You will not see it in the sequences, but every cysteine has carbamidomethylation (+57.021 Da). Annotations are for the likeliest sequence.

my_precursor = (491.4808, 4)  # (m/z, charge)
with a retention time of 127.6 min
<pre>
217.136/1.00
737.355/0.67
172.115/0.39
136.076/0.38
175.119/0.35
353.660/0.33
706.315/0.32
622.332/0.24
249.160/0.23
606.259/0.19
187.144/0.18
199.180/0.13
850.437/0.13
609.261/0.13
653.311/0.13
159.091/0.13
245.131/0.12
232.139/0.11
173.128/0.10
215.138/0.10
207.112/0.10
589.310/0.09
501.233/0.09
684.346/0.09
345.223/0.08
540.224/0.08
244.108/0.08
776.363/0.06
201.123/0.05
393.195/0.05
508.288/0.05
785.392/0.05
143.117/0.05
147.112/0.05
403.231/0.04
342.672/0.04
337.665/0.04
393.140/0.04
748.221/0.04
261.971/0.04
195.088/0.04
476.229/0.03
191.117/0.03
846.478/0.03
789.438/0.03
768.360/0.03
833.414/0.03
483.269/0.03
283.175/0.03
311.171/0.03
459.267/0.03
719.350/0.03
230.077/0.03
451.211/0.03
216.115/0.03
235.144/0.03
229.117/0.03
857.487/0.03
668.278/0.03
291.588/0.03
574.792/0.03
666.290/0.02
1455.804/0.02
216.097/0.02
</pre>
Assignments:
mz,ion
175.119,y1
403.231,y3
684.346,y6
342.672,y6²⁺
785.392,y7
393.195,y7²⁺
501.233,y9²⁺
606.259,b5
719.350,b6
776.363,b7
768.360,y7-NH3
393.140,internal-YND
136.076,immonium Y
159.091,immonium W
Call: GRYNDLGWTDTGSHLDR (confidence 99%)
Calculated monoisotopic mass: 1961.8980 Da
Precursor mass error: -2.0 ppm
Explained intensity: 21%
Bond coverage: 8 of 16
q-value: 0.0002
Measured neutral mass: 1961.894 Da
Residues the ladder does not order: G1-D5, T9-D10, G12-H14, L15-D16

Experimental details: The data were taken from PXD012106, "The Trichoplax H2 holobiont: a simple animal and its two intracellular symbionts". Derived from Trichoplax sp. H2. Recorded for this sample: material: whole animals. Proteins were cut into peptides with trypsin. Instrument: Q Exactive; fragmentation: HCD.